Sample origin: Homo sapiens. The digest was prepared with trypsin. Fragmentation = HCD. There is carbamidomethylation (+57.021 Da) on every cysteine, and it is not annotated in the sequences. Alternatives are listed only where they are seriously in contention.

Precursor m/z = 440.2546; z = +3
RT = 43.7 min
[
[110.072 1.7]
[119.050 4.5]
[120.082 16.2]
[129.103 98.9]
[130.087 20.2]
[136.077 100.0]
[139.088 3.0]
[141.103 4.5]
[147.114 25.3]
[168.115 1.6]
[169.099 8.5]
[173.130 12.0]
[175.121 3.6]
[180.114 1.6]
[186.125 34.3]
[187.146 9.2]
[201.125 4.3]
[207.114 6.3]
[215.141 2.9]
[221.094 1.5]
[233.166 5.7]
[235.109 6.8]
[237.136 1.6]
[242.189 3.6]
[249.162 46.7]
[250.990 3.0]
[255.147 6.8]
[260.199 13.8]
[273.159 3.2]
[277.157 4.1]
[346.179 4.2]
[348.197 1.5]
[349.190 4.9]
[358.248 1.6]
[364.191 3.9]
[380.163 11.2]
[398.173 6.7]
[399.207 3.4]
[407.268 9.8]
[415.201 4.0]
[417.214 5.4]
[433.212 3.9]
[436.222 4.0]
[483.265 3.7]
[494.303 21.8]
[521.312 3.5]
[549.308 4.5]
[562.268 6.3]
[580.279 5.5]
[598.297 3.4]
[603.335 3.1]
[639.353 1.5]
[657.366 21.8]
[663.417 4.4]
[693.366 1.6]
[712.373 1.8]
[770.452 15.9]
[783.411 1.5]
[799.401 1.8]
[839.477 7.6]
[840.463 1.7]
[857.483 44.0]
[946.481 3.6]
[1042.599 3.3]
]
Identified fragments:
y1: 147.114
y2: 260.199
y3: 407.268
y4: 494.303
y5: 657.366
y6: 770.452
y7: 857.483
y9: 1042.599
y10^2+: 603.335
b2: 277.157
b5: 549.308
y1-H2O: 129.103
y1-NH3: 130.087
y2-H2O: 242.189
y5-H2O: 639.353
y7-H2O: 839.477
y7-NH3: 840.463
a2: 249.162
a5: 521.312
internal SL-CO: 173.130
internal GK: 186.125
internal SL: 201.125
internal SF-CO: 207.114
internal YG: 221.094
internal SF: 235.109
internal GKS-H2O: 255.147
internal GKS: 273.159
internal SLY-H2O: 346.179
internal SFI: 348.197
internal YGK: 349.190
internal SLY: 364.191
internal YSF-H2O: 380.163
internal YSF: 398.173
internal YGKS: 436.222
immonium F: 120.082
immonium Y: 136.077
Leading candidate: LYGKSLYSFIK
Probability correct: 99%
PTMs: none | Molecular formula: C65H99N13O16 | Calculated mass: 1317.7333 Da | Precursor mass error: +6.6 ppm | Backbone bonds with an ion: 9 of 10 | Taxon: Homo sapiens | Neutral mass: 1317.742 Da | Stretches of unproven order: G3-K4